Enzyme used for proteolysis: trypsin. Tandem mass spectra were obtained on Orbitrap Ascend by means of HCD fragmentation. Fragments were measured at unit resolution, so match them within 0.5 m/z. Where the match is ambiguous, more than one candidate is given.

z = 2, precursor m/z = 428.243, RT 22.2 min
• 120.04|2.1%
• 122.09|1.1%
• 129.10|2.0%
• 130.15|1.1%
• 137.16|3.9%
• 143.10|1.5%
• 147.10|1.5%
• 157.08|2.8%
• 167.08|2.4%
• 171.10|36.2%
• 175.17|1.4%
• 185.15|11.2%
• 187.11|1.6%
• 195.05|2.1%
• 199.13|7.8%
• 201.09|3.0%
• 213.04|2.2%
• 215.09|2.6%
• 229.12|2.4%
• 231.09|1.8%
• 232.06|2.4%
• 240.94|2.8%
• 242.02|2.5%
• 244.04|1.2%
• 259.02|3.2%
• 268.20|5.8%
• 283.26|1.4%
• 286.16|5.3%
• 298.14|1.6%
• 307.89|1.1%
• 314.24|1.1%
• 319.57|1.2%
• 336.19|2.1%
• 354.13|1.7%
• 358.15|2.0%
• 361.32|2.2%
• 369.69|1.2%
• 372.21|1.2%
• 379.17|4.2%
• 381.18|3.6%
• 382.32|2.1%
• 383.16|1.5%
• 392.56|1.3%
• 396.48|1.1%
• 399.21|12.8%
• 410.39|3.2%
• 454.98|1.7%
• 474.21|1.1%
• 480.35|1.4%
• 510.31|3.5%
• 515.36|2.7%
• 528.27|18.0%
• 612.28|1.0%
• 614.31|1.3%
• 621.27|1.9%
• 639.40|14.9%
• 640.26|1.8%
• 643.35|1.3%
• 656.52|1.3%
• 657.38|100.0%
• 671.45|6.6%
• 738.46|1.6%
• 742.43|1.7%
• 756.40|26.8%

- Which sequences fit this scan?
  VVEELTR(+10)
How sure: 99%

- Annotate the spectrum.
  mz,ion
167.08,y1-H2O+
171.10,a2+
185.15,y1+
199.13,b2+
268.20,y2-H2O+
286.16,y2+
381.18,y3-H2O+
399.21,y3+
510.31,y4-H2O+
528.27,y4+
639.40,y5-H2O+
657.38,y5+
671.45,b6+
756.40,y6+

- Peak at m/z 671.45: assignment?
  m/z 671.45, ion b6+, the first 6 residues (VVEELT), charge 1+.

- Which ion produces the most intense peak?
  m/z: 657.38 | Ion: y5+ | Description: the last 5 residues (EELTR), charge 1+